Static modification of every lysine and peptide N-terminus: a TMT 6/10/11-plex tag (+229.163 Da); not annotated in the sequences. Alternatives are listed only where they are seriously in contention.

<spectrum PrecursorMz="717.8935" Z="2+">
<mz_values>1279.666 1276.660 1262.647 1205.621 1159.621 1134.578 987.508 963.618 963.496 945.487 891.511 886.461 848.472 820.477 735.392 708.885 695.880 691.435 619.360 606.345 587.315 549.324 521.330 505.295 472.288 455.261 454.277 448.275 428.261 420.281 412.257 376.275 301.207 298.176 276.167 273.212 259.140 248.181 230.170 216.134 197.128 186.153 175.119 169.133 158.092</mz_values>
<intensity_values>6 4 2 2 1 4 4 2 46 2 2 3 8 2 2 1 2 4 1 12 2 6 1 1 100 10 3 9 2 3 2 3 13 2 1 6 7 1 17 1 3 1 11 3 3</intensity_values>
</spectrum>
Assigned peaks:
y1-NH3: 158.092
internal PV-CO: 169.133
y1: 175.119
internal PV: 197.128
tag ion: 230.170
y2-NH3: 259.140
a1: 273.212
y2: 276.167
internal PVT: 298.176
b1: 301.207
a2: 420.281
b2: 448.275
y4-H2O: 454.277
y4-NH3: 455.261
y4: 472.288
a3: 521.330
b3: 549.324
y5: 587.315
b4: 606.345
parent-H2O²⁺: 708.885
a6: 820.477
b6: 848.472
y8: 886.461
b7-H2O: 945.487
b7: 963.496
y9: 987.508
y10: 1134.578
b9: 1159.621
Candidate: AFTGIEDPVTR - 0.99
Chemical formula: C61[13C]4H104N15[15N]O20 | Calculated monoisotopic mass: 1433.7717 Da | Error: +0.5 ppm | Explained intensity: 88% | Bonds covered: 8 of 10 | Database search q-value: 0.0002 | Protein's organism: Canis lupus | Measured neutral mass: 1433.772 Da | Residues the ladder does not order: I5-E6, P8-V9

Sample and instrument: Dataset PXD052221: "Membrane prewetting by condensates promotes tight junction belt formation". The sample is from Canis lupus familiaris. Sample details: strain: MDCK-II. Protease for the digest: trypsin. The measurements were made on Orbitrap Fusion Lumos.